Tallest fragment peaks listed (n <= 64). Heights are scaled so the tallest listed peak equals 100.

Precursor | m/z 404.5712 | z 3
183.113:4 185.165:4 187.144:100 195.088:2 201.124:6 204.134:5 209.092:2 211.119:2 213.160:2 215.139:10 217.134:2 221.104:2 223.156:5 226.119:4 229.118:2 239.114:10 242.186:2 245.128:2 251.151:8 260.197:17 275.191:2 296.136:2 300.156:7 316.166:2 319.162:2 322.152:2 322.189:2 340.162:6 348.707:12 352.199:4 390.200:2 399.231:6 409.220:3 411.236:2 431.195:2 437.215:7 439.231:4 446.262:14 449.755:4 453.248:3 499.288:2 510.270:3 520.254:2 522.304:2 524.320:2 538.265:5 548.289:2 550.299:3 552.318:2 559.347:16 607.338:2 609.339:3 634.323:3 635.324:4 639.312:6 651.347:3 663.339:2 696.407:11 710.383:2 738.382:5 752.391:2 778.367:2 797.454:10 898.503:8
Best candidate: TIVTTHLGELK (0.99)
Modifications: none
Chemical formula: C54H94N14O17
Calculated mass: 1210.6921 Da
Bonds covered: 7 of 10
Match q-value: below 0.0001
From protein: Endonuclease MutS2 (mutS2, Q8KFJ2)
Organism: Chlorobaculum tepidum
Measured neutral mass: 1210.692 Da
Matched peaks: 187.144 = a2; 260.197 = y2; 559.347 = y5; 446.262 = y4; 348.707 = y6^2; 696.407 = y6; 797.454 = y7; 239.114 = internal-TH; 215.139 = b2; 898.503 = y8; 251.151 = internal-HL; 300.156 = internal-LGE; 437.215 = internal-HLGE; 340.162 = internal-TTH; 201.124 = internal-VT; 399.231 = y7^2; 223.156 = internal-HL-CO; 185.165 = internal-IV-CO; 449.755 = y8^2; 183.113 = internal-VT-H2O; 352.199 = internal-THL; 439.231 = internal-VTTH; 409.220 = internal-THLG; 453.248 = internal-TTHL; 211.119 = internal-TH-CO; 242.186 = y2-H2O; 221.104 = internal-TH-H2O; 213.160 = internal-IV; 499.288 = y9^2; 322.152 = internal-TTH-H2O

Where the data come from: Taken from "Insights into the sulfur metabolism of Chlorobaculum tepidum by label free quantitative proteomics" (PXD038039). This one is from Chlorobaculum tepidum TLS. Sample details: material: whole cell lysate; time: 20 hours post incubation. Enzyme used for proteolysis: trypsin. The method of fragmentation was HCD.